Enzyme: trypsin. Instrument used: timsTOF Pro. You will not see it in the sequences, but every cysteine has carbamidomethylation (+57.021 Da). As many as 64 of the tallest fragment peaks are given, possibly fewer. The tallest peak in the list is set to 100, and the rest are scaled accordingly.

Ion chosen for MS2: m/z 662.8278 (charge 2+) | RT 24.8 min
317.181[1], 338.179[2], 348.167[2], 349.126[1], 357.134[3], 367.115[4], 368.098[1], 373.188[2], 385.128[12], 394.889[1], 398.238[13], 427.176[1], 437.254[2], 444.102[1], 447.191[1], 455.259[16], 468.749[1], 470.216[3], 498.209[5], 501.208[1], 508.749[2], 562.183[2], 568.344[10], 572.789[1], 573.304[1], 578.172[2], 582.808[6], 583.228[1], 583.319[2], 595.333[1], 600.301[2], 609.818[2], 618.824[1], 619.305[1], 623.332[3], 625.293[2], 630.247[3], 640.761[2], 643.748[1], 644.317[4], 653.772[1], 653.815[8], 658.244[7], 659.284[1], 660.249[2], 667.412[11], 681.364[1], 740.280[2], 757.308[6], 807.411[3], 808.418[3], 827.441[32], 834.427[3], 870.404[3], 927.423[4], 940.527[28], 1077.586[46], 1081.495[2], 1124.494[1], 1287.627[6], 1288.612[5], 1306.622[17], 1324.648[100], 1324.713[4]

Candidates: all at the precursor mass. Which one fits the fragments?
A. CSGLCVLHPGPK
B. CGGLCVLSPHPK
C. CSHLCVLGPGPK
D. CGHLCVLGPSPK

C, that is, CSHLCVLGPGPK. b and y ions that find a matching peak: 5 for A, 2 for B, 15 for C and 2 for D.

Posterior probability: 99%
Ions assigned: 398.24 -> y4, 455.26 -> y5, 568.34 -> y6, 667.41 -> y7, 827.44 -> y8, 940.53 -> y9, 1077.59 -> y10, 582.81 -> y11^2, 385.13 -> b3, 498.21 -> b4, 658.24 -> b5, 757.31 -> b6, 870.40 -> b7, 927.42 -> b8, 1081.50 -> b10, 367.12 -> b3-H2O, 357.13 -> a3, 470.22 -> a4, 630.25 -> a5, 653.82 -> precursor-H2O^2, 1324.65 -> precursor, 338.18 -> int SHL, 373.19 -> int LCV